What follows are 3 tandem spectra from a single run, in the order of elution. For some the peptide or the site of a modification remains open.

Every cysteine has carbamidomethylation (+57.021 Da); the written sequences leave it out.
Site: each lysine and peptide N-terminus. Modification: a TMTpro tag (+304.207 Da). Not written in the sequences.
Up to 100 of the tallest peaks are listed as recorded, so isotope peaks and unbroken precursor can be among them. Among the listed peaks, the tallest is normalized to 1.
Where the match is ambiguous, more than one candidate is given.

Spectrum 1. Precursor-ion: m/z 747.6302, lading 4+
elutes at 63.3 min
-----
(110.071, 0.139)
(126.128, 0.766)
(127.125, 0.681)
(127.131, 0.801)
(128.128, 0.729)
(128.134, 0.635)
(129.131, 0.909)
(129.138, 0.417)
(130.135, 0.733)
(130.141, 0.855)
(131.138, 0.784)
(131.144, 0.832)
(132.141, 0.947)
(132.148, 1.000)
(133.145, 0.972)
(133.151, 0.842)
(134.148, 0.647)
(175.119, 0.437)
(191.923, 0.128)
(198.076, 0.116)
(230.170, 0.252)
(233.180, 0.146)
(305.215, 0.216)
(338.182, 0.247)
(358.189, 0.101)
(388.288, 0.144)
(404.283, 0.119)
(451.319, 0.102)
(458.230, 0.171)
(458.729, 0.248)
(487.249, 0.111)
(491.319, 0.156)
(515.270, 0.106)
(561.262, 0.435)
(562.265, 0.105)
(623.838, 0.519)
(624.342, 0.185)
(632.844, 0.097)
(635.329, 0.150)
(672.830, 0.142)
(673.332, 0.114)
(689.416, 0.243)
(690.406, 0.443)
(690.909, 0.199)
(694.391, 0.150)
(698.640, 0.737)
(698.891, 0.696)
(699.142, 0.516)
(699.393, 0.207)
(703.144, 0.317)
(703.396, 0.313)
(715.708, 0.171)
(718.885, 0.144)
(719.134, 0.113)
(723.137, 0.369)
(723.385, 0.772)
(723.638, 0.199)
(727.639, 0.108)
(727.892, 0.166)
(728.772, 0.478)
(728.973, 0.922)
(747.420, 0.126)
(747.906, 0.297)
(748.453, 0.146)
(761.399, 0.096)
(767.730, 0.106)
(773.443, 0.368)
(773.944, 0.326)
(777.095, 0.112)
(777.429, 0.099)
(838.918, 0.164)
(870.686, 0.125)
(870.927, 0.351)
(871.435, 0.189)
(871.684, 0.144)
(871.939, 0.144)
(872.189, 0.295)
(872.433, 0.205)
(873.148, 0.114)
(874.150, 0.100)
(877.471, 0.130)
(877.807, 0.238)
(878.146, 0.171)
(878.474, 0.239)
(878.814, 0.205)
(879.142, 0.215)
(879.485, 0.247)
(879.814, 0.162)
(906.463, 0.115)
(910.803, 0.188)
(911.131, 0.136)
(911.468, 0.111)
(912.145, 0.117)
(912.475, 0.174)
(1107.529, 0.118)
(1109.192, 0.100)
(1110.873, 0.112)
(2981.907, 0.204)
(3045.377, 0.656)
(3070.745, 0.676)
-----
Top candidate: VGLDEEKPS(ph)PSKS(ph)PSSDR
Probability: 80%
Could also be: VGLDEEKPS(ph)PS(ph)KSPSSDR 10%
Protein match: 480-kDa ankyrinG (Ank3, W6PPR4) | Organism: Mus musculus
Ion assignments (best match):
mz,ion
126.128,reporter
127.125,reporter
127.131,reporter
128.128,reporter
128.134,reporter
129.131,reporter
129.138,reporter
130.135,reporter
130.141,reporter
131.138,reporter
131.144,reporter
132.141,reporter
132.148,reporter
133.145,reporter
133.151,reporter
134.148,reporter
175.119,y1
305.215,intact tag
404.283,b1
561.262,y5
562.265,y5 isotope
623.838,y9-H3PO4++
624.342,y9-H3PO4++ isotope
672.830,y9++
673.332,y9++ isotope
689.416,b4
690.406,b7++
690.909,b7++ isotope
723.137,prec-H3PO4++++
723.385,prec-H3PO4++++ isotope
723.638,prec-H3PO4++++ 2nd isotope
773.443,b9-H3PO4++
773.944,b9-H3PO4++ isotope

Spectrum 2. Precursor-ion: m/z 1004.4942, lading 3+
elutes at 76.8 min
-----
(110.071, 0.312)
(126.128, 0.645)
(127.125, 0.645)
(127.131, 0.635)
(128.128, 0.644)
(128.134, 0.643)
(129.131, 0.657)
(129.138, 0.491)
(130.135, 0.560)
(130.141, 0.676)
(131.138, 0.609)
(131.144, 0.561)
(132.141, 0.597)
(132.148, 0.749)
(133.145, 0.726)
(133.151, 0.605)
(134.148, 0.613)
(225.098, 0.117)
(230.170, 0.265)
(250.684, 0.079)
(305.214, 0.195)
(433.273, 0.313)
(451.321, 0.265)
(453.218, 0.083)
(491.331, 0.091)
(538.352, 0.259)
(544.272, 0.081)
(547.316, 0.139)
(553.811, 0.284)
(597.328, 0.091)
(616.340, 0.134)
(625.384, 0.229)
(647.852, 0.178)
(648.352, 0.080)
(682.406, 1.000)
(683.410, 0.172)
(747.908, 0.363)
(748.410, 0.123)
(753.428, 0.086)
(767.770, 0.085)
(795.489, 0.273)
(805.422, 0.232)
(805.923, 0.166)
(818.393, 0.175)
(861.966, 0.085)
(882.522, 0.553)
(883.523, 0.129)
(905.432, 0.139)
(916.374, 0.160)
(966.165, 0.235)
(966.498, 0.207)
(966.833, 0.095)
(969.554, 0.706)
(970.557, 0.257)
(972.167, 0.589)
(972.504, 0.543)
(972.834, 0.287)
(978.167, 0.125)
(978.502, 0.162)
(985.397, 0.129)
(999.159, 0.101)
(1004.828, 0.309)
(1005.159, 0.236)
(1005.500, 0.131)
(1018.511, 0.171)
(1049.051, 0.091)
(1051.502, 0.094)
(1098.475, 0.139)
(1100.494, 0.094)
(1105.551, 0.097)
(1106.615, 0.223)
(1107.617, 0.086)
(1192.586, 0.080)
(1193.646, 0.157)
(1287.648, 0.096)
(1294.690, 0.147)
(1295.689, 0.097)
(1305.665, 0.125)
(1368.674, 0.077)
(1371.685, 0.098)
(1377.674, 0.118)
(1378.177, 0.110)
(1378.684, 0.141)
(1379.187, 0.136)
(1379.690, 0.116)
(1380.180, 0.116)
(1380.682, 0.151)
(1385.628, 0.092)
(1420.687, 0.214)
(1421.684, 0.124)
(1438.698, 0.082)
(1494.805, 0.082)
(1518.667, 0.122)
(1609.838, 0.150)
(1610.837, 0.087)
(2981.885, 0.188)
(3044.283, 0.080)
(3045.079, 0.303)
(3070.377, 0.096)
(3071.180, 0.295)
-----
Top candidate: QNS(ph)SDSISSLNSITSHSSIGSSK
Probability: 80%
Could also be: QNSS(ph)DSISSLNSITSHSSIGSSK 15%
Protein match: Neuron navigator 1 (Nav1, Q8CH77) | Organism: Mus musculus
Ion assignments (best match):
mz,ion
110.071,H immonium
126.128,reporter
127.125,reporter
127.131,reporter
128.128,reporter
128.134,reporter
129.131,reporter
129.138,reporter
130.135,reporter
130.141,reporter
131.138,reporter
131.144,reporter
132.141,reporter
132.148,reporter
133.145,reporter
133.151,reporter
134.148,reporter
225.098,int. SH
305.214,intact tag
433.273,b1
451.321,y1
538.352,y2
547.316,b2
553.811,y8++
597.328,y9++
616.340,b3-H3PO4
625.384,y3
647.852,y10++
648.352,y10++ isotope
682.406,y4
683.410,y4 isotope
747.908,y12++
748.410,y12++ isotope
795.489,y5
818.393,b5-H3PO4
882.522,y6
883.523,y6 isotope
905.432,b6-H3PO4
916.374,b5
969.554,y7
970.557,y7 isotope
985.397,b6-H2O
1018.511,b7-H3PO4
1098.475,b7-H2O
1100.494,b18-NH3++
1105.551,b8-H3PO4
1106.615,y8
1107.617,y8 isotope
1192.586,b9-H3PO4
1193.646,y9
1294.690,y10
1295.689,y10 isotope
1305.665,b10-H3PO4
1385.628,b10-H2O
1494.805,y12

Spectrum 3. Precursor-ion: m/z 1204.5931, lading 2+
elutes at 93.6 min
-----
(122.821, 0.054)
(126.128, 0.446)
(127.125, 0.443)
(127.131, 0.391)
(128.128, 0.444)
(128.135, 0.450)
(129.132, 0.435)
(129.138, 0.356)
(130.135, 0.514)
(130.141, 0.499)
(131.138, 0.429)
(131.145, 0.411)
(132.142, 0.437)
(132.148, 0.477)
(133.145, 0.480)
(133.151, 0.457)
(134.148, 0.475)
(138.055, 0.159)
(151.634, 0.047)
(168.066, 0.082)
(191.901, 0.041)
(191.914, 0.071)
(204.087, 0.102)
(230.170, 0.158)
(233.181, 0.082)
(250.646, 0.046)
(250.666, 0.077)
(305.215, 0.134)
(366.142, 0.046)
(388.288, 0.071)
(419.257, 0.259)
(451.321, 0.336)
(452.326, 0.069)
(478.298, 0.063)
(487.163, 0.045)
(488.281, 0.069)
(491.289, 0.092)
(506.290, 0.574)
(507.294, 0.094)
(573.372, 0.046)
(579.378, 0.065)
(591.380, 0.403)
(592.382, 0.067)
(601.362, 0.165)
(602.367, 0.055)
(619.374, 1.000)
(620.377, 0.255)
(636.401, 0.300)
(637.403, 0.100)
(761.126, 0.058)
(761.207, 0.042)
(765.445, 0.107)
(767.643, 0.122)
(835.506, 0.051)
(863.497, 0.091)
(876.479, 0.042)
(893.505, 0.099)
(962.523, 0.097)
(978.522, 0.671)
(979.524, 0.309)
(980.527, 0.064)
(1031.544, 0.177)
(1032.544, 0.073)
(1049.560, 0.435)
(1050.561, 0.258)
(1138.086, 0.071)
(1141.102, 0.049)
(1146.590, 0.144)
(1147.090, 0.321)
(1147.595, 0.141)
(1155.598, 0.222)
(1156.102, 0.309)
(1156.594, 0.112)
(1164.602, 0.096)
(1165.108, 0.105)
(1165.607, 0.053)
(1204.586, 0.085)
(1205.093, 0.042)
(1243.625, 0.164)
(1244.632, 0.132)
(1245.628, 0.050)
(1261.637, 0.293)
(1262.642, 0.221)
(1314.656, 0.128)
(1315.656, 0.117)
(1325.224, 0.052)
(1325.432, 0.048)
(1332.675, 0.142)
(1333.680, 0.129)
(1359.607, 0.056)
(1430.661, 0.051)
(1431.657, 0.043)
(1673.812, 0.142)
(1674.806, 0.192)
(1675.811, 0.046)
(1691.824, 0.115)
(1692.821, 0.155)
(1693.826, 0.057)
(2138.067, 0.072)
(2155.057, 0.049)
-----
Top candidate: NSLPFDAPDSS(ph)QEGQK
Probability: 98%
Could also be: none close
Monoisotopic mass: 2407.1554 Da | Matched intensity: 84% | Protein match: Hyccin 2 (Hycc2, Q8C729) | Organism: Mus musculus | Residues the ladder does not order: P4-F5, P8-D9, S10-S11
Ion assignments:
mz,ion
126.128,reporter
127.125,reporter
127.131,reporter
128.128,reporter
128.135,reporter
129.132,reporter
129.138,reporter
130.135,reporter
130.141,reporter
131.138,reporter
131.145,reporter
132.142,reporter
132.148,reporter
133.145,reporter
133.151,reporter
134.148,reporter
305.215,intact tag
419.257,b1
451.321,y1
452.326,y1 isotope
478.298,a2
488.281,b2-H2O
506.290,b2
507.294,b2 isotope
579.378,y2
591.380,a3
592.382,a3 isotope
601.362,b3-H2O
602.367,b3-H2O isotope
619.374,b3
620.377,b3 isotope
636.401,y3
637.403,y3 isotope
765.445,y4
835.506,a5
863.497,b5
876.479,y5-NH3
893.505,y5
962.523,y6-H3PO4
978.522,b6
979.524,b6 isotope
980.527,b6 2nd isotope
1031.544,b7-H2O
1032.544,b7-H2O isotope
1049.560,b7
1050.561,b7 isotope
1155.598,prec-H3PO4++
1156.102,prec-H3PO4++ isotope
1156.594,prec-H3PO4++ 2nd isotope
1204.586,prec++
1205.093,prec++ isotope
1243.625,b9-H2O
1244.632,b9-H2O isotope
1245.628,b9-H2O 2nd isotope
1261.637,b9
1262.642,b9 isotope
1332.675,y10-H3PO4
1333.680,y10-H3PO4 isotope
1359.607,y9
1430.661,y10
1431.657,y10 isotope
1674.806,b13-H3PO4
1675.811,b13-H3PO4 isotope
1691.824,y13-H3PO4
1692.821,y13-H3PO4 isotope
1693.826,y13-H3PO4 2nd isotope

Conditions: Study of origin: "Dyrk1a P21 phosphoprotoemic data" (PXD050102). The sample analysed here came from Mus musculus. Experimental condition: material: whole brain; time: postnatal day 21; extract: phosphopeptide immunoaffinity enrichment. enzyme=trypsin. Fragmentation: HCD; instrument: Orbitrap Fusion.